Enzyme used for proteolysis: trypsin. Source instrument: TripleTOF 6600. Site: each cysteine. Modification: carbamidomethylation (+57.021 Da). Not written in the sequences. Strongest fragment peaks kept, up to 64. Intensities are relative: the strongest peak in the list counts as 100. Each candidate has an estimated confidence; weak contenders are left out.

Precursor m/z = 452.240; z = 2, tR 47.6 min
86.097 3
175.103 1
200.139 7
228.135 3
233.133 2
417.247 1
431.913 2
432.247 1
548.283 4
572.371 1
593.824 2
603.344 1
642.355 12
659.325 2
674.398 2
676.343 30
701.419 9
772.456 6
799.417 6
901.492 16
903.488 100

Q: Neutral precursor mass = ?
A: Neutral mass: 902.465 Da; formula: (m/z − 1.00728) × 2.

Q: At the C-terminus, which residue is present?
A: Arginine (R)

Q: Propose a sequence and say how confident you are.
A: NIQMLER (confidence 0.95)

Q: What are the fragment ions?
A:
  86.097 immonium L/I
  200.139 a2
  228.135 b2
  417.247 y3
  548.283 y4
  659.325 y5-NH3
  676.343 y5

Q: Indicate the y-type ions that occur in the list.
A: y3, y4 and y5.

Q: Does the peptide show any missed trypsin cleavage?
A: Missed cleavages: none.

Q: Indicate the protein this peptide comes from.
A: Ribosomal RNA large subunit methyltransferase I (rlmI_2, A0A5E7UZY7), residues 385 to 391; the same sequence is also encoded elsewhere (other genes: 11).

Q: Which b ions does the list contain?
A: b2.